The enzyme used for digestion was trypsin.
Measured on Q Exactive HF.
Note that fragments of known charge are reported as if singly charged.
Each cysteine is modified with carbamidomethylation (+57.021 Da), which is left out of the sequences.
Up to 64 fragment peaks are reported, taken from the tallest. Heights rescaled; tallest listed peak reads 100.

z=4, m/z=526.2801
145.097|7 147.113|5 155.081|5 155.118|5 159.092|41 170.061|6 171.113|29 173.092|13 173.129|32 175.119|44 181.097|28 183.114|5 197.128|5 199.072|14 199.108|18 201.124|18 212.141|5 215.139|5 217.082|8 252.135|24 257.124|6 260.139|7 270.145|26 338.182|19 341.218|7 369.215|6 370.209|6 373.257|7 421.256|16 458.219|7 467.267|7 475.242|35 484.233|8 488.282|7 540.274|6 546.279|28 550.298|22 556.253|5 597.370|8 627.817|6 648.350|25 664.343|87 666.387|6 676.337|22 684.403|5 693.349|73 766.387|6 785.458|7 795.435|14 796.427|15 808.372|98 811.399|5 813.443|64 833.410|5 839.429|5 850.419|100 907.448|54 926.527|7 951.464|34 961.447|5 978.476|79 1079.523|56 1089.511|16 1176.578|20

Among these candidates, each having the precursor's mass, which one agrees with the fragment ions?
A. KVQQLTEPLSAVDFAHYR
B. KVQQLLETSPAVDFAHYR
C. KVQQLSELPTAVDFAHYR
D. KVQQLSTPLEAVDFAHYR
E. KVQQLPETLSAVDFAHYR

The answer is KVQQLSELPTAVDFAHYR, option C. Matched b and y ions per candidate: 10 for A, 10 for B, 15 for C, 12 for D and 10 for E.

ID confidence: secure
Fragment assignments:
TA-CO internal: 145.097
TA-H2O internal: 155.081
AV internal: 171.113
TA internal: 173.092
LS-CO internal: 173.129
y1: 175.119
PT-H2O internal: 181.097
LS-H2O internal: 183.114
SE-H2O internal: 199.072
PT internal: 199.108
LS internal: 201.124
SE internal: 217.082
PTA-H2O internal: 252.135
QQ internal: 257.124
PTA internal: 270.145
y2: 338.182
PTAV internal: 369.215
QQL internal: 370.209
y3-NH3: 458.219
b4-NH3: 467.267
y3: 475.242
y9++: 540.274
y4: 546.279
b5: 597.370
b6-H2O: 666.387
b6: 684.403
y5: 693.349
b7-H2O: 795.435
b7-NH3: 796.427
y6: 808.372
b7: 813.443
y7: 907.448
b8: 926.527
y8-NH3: 961.447
y8: 978.476
y9: 1079.523
y10: 1176.578